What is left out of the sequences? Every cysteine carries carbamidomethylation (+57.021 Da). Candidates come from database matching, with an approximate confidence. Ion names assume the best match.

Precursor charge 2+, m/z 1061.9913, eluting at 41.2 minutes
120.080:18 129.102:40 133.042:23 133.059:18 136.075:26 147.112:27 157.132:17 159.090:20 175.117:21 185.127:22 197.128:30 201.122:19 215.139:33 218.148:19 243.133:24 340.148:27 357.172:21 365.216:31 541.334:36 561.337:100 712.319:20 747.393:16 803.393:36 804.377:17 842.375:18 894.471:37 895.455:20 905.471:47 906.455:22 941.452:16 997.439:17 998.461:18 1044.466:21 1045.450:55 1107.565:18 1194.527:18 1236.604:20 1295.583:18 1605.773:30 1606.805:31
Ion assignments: 147.112: y1, 218.148: y2, 365.216: y3, 561.337: y5, 747.393: y7, 894.471: y8, 1107.565: y10, 1236.604: y11, 1605.773: y15, 803.393: y15^2, 243.133: b2, 129.102: y1-18, 201.122: y2-17, 340.148: b3-18, 215.139: a2, 197.128: int. PV, 120.080: F immonium, 133.042: C(cam) immonium
Putative peptide: EIDCPGSQENVFADPVFAK, probability 99%
Monoisotopic mass: 2121.9677 Da; Matched intensity: 51%; Cleavages seen: 10 of 18; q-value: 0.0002; Precursor neutral mass: 2121.968 Da; Stretches of unproven order: E1-I2, D3-C4, P5-Q8, N10-V11, A13-D14, P15-V16

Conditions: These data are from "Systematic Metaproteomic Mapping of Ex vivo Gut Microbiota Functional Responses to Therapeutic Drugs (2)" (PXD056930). Sample details: organism: human gut metagenome; material: feces (ex vivo cultured gut microbiota). Protein digestion was performed with trypsin. MS/MS on Orbitrap Exploris 480, fragmentation by HCD.